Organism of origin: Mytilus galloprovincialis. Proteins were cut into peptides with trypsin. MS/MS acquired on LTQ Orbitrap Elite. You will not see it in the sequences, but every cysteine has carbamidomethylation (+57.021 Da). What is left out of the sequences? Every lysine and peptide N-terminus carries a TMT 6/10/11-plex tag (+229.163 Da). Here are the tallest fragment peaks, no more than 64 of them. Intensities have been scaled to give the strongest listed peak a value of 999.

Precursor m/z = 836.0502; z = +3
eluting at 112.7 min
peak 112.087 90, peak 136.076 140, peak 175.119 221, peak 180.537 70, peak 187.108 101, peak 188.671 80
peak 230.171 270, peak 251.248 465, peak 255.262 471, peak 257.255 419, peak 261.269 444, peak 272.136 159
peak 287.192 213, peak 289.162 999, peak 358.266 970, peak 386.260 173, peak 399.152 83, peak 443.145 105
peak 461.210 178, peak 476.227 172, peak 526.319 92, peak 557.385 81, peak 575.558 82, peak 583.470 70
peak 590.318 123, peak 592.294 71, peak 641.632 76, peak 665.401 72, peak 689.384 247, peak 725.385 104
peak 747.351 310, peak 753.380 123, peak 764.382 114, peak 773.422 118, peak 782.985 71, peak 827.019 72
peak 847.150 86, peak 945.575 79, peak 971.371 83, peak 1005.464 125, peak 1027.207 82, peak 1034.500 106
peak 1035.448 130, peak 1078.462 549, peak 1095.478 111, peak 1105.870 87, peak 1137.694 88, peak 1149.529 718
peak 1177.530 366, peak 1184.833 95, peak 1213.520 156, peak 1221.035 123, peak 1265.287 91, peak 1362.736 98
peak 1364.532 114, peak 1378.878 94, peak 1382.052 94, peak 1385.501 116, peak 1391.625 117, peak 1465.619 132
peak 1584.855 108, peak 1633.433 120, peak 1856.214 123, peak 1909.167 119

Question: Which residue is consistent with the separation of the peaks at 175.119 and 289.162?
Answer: A difference of 114.043 is observed; it matches asparagine (N), residue mass 114.043.

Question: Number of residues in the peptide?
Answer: 20 amino acid residues.

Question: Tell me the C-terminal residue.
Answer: Arginine (R).

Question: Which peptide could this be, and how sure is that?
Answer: {"GVM[+15.9949]GYTEDDVVSEDFRGDNR": "high, 99%"}

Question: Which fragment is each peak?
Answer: 112.087 R-NH3 immonium, 136.076 Y immonium, 175.119 y1, 187.108 int(VS), 230.171 cleaved tag, 272.136 y2-NH3, 287.192 b1, 289.162 y2, 358.266 a2, 386.260 b2, 461.210 y4, 476.227 int(DFRG), 526.319 b4-CH4SO, 590.318 b4, 689.384 b5-CH4SO, 725.385 a5, 747.351 y6-NH3, 753.380 b5, 764.382 y6, 1034.500 b8-CH4SO, 1078.462 y9-NH3, 1095.478 y9, 1149.529 b9-CH4SO, 1177.530 y10-NH3, 1213.520 b9, 1391.625 y12-NH3

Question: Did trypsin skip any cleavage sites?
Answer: No cut occurred after R16, so the count is 1.

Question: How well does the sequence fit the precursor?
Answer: The theoretical m/z is 836.0500, which gives an error of +0.3 ppm.

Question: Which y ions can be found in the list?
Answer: y1, y2, y4, y6 and y9.

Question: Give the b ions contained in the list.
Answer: b1, b2, b4, b5 and b9.